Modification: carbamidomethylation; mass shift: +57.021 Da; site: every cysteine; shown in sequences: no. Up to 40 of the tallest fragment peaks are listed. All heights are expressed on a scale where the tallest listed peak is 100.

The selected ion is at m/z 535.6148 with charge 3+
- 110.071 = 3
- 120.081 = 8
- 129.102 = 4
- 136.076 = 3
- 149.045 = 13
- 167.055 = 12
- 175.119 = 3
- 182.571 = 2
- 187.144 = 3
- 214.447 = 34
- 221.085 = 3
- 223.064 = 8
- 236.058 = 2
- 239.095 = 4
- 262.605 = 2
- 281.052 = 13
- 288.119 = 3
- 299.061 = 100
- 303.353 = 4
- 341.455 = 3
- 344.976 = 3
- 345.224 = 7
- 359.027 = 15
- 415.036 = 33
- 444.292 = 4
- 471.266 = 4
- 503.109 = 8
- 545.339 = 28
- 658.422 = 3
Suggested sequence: DATLASGAEMITVAVR (confidence 90%)
Mods: none
Mass error: -0.9 ppm
Explained intensity: 15%
Bonds covered: 6 of 15
Annotated peaks:
m/z 175.119: y1
m/z 288.119: b3
m/z 345.224: y3
m/z 444.292: y4
m/z 545.339: y5
m/z 658.422: y6

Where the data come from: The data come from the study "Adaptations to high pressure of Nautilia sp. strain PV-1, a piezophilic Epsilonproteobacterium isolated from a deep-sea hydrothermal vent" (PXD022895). Sampled organism(s): Nautilia sp. PV-1. The digestion used trypsin. The mass spectrometer used for acquisition was Q Exactive HF.